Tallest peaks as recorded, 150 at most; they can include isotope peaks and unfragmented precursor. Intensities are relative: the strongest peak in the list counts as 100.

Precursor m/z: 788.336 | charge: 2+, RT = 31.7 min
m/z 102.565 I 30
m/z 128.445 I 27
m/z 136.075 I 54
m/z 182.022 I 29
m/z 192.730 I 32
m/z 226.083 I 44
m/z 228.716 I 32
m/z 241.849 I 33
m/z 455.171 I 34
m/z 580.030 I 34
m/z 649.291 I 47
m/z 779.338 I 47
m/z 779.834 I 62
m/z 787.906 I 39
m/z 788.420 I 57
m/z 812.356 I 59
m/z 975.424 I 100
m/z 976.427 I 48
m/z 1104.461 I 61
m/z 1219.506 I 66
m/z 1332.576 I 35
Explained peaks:
136.075 immonium Y
226.083 b2-H2O
455.171 b4-NH3
649.291 y5
779.338 parent-H2O^2
779.834 parent-NH3^2
812.356 y6
975.424 y7
976.427 y7 M+1
1104.461 y8
1219.506 y9
1332.576 y10
Ranked matches:
- QDIDEYYDDLMR - confident, 99%
Monoisotopic mass: 1574.6559 Da
Intensity explained: 68%
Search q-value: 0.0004
Protein: V-type ATP synthase alpha chain (atpA, A0A4P9C5I3)
Position in protein: 580-591
Observed mass: 1574.657 Da
Residues whose order the peaks leave open: Q1-D2, D8-R12

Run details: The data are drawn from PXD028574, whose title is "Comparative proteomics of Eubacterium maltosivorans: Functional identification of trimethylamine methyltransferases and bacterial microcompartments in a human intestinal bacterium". Sample origin: Eubacterium maltosivorans. Sample details: material: cells; medium: basal medium with 2.5 g/L peptone and 2.5 g/L yeast extract; treatment: betaine; dose: 20 mM; time: late exponential phase. Cleavage enzyme: trypsin. MS instrument: Orbitrap Exploris 480 | fragmentation: HCD.